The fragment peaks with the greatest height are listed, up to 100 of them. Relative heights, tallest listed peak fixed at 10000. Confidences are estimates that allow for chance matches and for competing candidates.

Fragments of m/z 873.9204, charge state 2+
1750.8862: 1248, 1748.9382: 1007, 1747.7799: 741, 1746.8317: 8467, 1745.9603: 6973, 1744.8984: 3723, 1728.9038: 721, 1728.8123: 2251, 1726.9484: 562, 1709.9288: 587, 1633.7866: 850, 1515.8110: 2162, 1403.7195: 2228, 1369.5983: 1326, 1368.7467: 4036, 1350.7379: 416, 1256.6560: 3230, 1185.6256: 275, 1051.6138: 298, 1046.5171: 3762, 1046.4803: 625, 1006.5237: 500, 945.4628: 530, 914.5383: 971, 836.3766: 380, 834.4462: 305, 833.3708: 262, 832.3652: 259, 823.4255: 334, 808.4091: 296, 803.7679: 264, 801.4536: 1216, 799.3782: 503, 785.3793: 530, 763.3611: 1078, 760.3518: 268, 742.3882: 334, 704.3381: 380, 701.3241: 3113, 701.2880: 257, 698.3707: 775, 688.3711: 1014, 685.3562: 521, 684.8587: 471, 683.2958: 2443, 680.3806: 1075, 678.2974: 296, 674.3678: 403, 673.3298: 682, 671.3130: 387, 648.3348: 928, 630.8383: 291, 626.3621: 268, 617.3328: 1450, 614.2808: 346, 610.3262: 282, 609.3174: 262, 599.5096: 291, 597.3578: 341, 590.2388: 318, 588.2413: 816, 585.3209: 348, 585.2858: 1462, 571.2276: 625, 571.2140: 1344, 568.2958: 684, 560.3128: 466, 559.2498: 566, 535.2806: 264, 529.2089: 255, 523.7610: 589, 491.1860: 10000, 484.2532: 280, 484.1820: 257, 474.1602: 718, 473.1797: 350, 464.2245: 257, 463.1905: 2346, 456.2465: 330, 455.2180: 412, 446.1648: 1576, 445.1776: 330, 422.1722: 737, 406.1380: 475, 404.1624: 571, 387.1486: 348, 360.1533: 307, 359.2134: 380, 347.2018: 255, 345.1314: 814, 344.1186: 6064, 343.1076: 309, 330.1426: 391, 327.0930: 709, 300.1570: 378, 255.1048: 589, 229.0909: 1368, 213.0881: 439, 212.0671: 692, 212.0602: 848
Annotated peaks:
212.0671 b2-NH3
229.0909 b2
327.0930 b3-NH3
344.1186 b3
360.1533 int DFP
404.1624 y3-H2O
422.1722 y3
463.1905 a4
473.1797 b4-H2O
474.1602 b4-NH3
491.1860 b4
523.7610 y9++
571.2140 b5-NH3
588.2413 b5
648.3348 y5
673.3298 a6
701.3241 b6
763.3611 y6
1046.5171 y9
1256.6560 y11
1403.7195 y12
1746.8317 precursor
Sequence: NNDFPLPSVDLLC(+57.02)DK 0.99
Molecular formula: C76H119N19O26S
Calculated mass: 1745.8294 Da
Cleavages seen: 8 of 14
Source protein: Nucleoporin NUP133 (NUP133, P36161)
Neutral mass: 1745.826 Da
Residues whose order the peaks leave open: P7-V9, C13-K15

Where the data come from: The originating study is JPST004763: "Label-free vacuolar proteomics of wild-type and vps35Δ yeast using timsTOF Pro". The sample analysed here came from Saccharomyces cerevisiae. Conditions of this sample: strain: BY4741; material: isolated vacuoles; genotype: vps35 deletion; time: stationary phase. Enzyme used for proteolysis: trypsin. Measured on timsTOF Pro.